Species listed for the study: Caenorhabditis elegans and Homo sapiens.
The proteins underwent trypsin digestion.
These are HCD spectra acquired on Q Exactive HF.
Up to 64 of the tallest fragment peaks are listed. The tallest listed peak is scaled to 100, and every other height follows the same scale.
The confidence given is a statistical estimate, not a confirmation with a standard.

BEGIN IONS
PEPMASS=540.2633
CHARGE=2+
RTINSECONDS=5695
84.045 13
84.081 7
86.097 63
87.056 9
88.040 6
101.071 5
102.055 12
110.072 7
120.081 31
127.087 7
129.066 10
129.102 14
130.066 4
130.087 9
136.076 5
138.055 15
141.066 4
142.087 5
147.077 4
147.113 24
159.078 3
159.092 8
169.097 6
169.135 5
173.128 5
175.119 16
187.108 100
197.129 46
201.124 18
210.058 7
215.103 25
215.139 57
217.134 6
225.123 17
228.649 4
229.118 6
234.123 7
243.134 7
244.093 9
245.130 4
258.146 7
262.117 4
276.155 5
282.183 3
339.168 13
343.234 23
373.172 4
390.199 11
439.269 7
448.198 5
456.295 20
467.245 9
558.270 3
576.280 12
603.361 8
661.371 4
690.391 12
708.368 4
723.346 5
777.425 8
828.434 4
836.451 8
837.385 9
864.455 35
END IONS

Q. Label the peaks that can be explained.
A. 147.113 y1 +K; 276.155 y2 +E; 390.199 y3 +N; 576.280 y4 +W; 723.346 y5 +F; 837.385 y6 +N; 243.134 b2 +EL; 129.102 y1-18; 130.087 y1-17; 258.146 y2-18; 373.172 y3-17; 558.270 y4-18; 225.123 b2-18; 339.168 b3-18; 102.055 a1; 215.139 a2; 448.198 internal NFW; 84.045 E-18 immonium; 84.081 K-17 immonium; 86.097 L/I immonium; 87.056 N immonium; 120.081 F immonium; 159.092 W immonium

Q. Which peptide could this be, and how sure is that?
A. ELNFWNEK
How sure: 0.99
Next best: none close